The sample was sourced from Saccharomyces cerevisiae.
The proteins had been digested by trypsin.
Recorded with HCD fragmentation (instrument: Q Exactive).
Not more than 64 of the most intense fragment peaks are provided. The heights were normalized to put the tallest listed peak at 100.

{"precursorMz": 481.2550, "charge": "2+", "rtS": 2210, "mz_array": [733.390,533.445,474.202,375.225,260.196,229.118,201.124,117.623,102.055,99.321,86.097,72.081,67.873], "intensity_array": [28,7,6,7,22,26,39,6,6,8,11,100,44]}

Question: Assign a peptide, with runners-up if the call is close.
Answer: VEMNLDLK
Certainty: very high
Runners-up: none

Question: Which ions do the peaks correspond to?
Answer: V immonium at 72.081, a(2)+ at 201.124, y(6)+ at 733.390, b(2)+ at 229.118, y(2)+ at 260.196, L/I immonium at 86.097, y(3)+ at 375.225, b(4)+ at 474.202, E immonium at 102.055